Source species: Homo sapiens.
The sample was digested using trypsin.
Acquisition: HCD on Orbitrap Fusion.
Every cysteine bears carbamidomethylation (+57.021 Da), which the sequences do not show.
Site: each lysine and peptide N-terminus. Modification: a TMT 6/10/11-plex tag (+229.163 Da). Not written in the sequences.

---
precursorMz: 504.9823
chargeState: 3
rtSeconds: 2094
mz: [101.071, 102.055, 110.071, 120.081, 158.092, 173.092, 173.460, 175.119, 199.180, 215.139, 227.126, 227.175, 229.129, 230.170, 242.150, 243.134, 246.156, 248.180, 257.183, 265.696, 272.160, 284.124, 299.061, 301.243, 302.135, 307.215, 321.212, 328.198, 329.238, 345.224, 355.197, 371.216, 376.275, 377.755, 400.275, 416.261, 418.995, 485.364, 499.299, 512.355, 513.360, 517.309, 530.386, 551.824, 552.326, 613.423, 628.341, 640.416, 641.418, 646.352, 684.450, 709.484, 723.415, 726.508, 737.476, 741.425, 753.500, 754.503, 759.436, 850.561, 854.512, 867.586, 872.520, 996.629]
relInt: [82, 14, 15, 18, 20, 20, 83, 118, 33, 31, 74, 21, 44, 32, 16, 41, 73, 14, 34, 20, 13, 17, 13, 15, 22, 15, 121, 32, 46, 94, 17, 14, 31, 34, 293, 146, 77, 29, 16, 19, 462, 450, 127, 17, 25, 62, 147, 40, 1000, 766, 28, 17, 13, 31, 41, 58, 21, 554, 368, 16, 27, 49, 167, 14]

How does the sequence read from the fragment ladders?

A precursor at m/z 504.9823 with charge 3+ means a neutral mass of 1511.925 Da.

In the y series, reading runs from the C-terminus and begins at water plus a proton (19.018):
y1 175.119: +156.101 = R
y2 246.156: +71.037 = A
y3 345.224: +99.068 = V
y4 416.261: +71.037 = A
y5 517.309: +101.048 = T
y6 646.352: +129.043 = E
y7 759.436: +113.084 = L/I
y8 872.520: +113.084 = L/I
Delta mass, final y ion to intact peptide (MH+): 640.41 = a gap, not read here

b ladder as read from the N-terminus, with a proton (1.007) as the base:
b1 329.238: +328.231 = V with the terminal +229.16
b2 400.275: +71.037 = A
b3 513.360: +113.085 = L/I
b4 641.418: +128.058 = Q
b5 754.503: +113.085 = L/I
b6 867.586: +113.083 = L/I
b7 996.629: +129.043 = E

This spectrum was matched to VALQLLETAVAR, which has a computed mass of 1511.924 Da. Caveat: nothing in these steps tells L from I.

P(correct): 99%
What each peak is:
  175.12 y1
  246.16 y2
  345.22 y3
  416.26 y4
  517.31 y5
  646.35 y6
  759.44 y7
  872.52 y8
  329.24 b1
  400.28 b2
  513.36 b3
  641.42 b4
  754.50 b5
  867.59 b6
  996.63 b7
  158.09 y1-NH3
  229.13 y2-NH3
  328.20 y3-NH3
  628.34 y6-H2O
  741.43 y7-H2O
  371.22 y7-H2O^2
  854.51 y8-H2O
  737.48 b5-NH3
  850.56 b6-NH3
  301.24 a1
  485.36 a3
  613.42 a4
  726.51 a5
  173.09 int(TA)
  199.18 int(LL-CO)
  215.14 int(LE-CO)
  227.18 int(LL)
  242.15 int(LQ)
  243.13 int(LE)
  272.16 int(TAV)
  284.12 int(ETA-H2O)
  302.14 int(ETA)
  101.07 Q immonium
  102.06 E immonium
  230.17 tag ion